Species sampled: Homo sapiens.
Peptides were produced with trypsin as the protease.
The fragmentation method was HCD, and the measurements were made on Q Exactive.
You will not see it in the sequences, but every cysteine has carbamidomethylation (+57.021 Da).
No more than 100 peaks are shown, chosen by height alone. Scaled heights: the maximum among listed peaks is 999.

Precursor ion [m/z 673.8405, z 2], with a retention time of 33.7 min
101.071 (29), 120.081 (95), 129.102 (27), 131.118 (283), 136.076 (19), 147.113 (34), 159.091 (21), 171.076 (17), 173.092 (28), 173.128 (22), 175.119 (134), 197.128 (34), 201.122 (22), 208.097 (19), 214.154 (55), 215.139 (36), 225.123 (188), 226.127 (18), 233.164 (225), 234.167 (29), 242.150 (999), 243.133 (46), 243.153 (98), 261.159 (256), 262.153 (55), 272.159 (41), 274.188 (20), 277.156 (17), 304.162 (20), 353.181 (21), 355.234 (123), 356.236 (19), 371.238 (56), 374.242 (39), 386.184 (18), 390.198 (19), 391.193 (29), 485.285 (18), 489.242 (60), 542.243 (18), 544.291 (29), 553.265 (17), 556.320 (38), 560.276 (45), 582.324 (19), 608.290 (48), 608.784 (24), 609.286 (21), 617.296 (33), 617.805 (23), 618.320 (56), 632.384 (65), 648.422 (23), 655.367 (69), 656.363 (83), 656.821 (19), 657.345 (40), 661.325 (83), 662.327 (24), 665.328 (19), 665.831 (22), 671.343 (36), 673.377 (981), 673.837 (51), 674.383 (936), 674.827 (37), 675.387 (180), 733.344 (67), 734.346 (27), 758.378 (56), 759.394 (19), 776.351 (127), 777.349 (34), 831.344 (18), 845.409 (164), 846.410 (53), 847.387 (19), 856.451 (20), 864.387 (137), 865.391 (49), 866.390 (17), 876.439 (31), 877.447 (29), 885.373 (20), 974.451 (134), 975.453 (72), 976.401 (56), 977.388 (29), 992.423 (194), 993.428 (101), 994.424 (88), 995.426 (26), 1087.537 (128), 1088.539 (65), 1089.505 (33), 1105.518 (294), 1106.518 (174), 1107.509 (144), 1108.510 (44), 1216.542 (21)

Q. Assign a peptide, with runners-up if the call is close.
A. LQLQMDNLESR, 0.99

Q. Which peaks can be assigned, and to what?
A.
175.119  y1
262.153  y2
391.193  y3
618.320  y5
733.344  y6
864.387  y7
1105.518  y9
553.265  y9^2
617.296  y10^2
242.150  b2
355.234  b3
608.290  y10-H2O^2
608.784  y10-NH3^2
225.123  b2-NH3
214.154  a2
665.328  p-NH3^2
673.837  p^2
215.139  int(LE-CO)
243.133  int(LE)
101.071  imm Q
226.127  b2-NH3 isotope
243.153  b2 isotope
356.236  b3 isotope
609.286  y10-NH3^2 isotope
665.831  p-NH3^2 isotope
734.346  y6 isotope
865.391  y7 isotope
866.390  y7 2nd isotope
1106.518  y9 isotope